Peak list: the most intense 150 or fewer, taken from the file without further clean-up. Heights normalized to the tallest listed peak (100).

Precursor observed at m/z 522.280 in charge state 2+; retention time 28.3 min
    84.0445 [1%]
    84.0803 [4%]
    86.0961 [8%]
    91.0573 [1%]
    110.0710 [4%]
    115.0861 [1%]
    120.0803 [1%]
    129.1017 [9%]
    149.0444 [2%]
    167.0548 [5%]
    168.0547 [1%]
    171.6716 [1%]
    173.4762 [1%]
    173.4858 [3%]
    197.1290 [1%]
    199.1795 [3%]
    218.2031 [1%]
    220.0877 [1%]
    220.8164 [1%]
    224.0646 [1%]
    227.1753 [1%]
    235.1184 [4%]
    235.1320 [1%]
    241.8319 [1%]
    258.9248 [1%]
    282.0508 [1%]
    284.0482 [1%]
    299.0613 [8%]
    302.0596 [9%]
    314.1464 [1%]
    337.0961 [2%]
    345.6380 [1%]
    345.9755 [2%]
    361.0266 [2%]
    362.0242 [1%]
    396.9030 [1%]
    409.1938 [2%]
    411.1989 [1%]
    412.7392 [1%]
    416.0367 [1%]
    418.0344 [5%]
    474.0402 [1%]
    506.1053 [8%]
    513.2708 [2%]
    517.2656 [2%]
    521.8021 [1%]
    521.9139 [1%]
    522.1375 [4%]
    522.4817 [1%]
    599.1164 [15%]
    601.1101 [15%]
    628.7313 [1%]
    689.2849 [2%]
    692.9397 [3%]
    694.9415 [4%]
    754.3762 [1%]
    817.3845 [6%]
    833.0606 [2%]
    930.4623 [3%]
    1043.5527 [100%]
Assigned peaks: 1043.5527 is precursor | 86.0961 is imm L/I | 817.3845 is y7 | 84.0803 is imm K-NH3 | 110.0710 is imm H | 199.1795 is a2 | 930.4623 is y8 | 689.2849 is y6 | 409.1938 is y7(2+) | 513.2708 is precursor-H2O(2+) | 411.1989 is y4 | 314.1464 is y3 | 227.1753 is b2
Peptide call: ILKDYPHSA, probability 0.90
Modified residues: none | Molecular formula: C48H74N12O14 | Calculated mass: 1042.5447 Da | Share of listed intensity explained: 51% | From protein: NGFI-A-binding protein 1 (NAB1, Q13506) | Precursor neutral mass: 1042.545 Da | Residues whose order the peaks leave open: D4-Y5, H7-A9

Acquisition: The sample was taken from Homo sapiens. Sample details: run type: fraction series; strain: SK-N-MC expressing HLA-A*02:01; material: cells; health: Ewing sarcoma; treatment: untreated; extract: HLA class I peptides (bb7.2 immunoprecipitation); fraction: 2. A protease was not used on the sample before the peptides were measured. Spectrometer: Orbitrap Fusion.